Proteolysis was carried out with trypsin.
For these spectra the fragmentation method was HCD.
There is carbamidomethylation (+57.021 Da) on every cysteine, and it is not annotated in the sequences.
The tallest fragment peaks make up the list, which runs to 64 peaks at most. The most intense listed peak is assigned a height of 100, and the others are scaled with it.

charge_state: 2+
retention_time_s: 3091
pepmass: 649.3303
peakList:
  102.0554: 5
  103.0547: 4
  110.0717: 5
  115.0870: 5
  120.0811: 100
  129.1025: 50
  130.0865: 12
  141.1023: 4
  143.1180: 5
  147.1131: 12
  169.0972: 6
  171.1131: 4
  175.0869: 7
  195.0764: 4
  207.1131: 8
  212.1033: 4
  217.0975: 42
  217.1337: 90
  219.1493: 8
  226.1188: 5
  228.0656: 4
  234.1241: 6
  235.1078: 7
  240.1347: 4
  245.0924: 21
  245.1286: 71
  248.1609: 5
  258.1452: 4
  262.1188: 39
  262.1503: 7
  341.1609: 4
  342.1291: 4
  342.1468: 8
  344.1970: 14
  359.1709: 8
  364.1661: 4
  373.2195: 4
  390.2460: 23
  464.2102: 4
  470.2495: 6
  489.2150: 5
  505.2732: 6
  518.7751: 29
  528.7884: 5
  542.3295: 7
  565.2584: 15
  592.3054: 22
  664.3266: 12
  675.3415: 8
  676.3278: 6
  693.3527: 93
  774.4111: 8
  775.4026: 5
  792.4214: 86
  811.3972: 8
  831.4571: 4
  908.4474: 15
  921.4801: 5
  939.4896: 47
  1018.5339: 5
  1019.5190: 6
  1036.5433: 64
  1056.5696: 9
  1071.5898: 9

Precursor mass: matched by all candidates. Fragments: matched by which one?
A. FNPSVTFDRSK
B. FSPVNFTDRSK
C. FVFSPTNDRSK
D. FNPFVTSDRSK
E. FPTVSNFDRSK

The answer is FNPFVTSDRSK, option D. Matched fragment ions of the b and y series: 9 for A, 4 for B, 3 for C, 12 for D and 4 for E.

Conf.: 99%
Annotation:
120.08	F immonium
693.35	y6
217.13	int. PF-28
792.42	y7
245.13	int. PF
1036.54	y9
129.10	y1-18
939.49	y8
262.12	b2
518.78	y9^2
390.25	y3
592.31	y5
245.09	b2-17
344.20	int. PFV
147.11	y1
130.09	y1-17
675.34	y6-18
359.17	b3
774.41	y7-18
342.15	b3-17
676.33	y6-17
234.12	a2
505.27	y4
470.25	y8^2
1019.52	y9-17
775.40	y7-17
921.48	y8-18
1018.53	y9-18
489.22	b4-17
212.10	int. NP
373.22	y3-17
341.16	b3-18